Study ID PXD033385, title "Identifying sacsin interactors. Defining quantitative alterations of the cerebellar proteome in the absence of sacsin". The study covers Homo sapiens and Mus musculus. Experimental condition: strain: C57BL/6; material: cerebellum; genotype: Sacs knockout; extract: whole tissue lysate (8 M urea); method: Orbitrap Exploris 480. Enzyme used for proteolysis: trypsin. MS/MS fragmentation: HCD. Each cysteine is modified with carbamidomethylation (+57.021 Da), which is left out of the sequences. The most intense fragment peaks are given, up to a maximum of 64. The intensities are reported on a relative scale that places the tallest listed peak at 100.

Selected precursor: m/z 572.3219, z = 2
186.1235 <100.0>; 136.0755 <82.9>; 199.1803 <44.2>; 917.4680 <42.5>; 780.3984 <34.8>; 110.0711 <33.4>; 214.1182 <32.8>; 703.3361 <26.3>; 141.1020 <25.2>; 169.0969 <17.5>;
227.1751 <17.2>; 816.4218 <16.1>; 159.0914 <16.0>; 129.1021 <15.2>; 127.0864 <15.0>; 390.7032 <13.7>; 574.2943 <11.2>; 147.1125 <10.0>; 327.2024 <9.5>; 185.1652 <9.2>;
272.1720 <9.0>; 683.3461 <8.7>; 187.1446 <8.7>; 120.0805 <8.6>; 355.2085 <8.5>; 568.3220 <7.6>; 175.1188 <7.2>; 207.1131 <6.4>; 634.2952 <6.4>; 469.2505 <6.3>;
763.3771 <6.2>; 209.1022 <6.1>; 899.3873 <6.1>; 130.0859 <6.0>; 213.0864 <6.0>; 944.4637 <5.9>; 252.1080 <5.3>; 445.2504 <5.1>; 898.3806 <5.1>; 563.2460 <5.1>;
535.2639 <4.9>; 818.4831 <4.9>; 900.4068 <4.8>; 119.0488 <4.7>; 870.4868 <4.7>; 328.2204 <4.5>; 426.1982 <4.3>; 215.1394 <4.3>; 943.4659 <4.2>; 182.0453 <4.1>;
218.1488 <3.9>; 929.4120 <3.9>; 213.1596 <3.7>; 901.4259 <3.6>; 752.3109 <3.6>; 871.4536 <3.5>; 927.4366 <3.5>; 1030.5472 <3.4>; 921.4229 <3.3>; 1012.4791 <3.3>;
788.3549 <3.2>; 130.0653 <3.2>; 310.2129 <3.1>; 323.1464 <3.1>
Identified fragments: {"a2": 199.1803, "y8": 917.4680, "y6": 703.3361, "b2": 227.1751, "y7": 816.4218, "y5": 574.2943, "y1": 175.1188, "y4": 445.2504, "b3": 328.2204, "y9": 1030.5472, "b3-H2O": 310.2129}
Ranking:
1. LLTLEEAQAR [0.99]
Formula: C49H86N14O17
Calculated monoisotopic mass: 1142.6295 Da
Explained intensity: 23%
Stretches of unproven order: A7-A9
Likely interfering peptide: NVIIWGNHSSTQYPDVNHAK (4+, m/z 570.78): y1 147.1125, b2 214.1182, y2 218.1488, b3 327.2024, y3 355.2085, y4 469.2505, y5 568.3220, y6 683.3461, y7 780.3984, y8 943.4659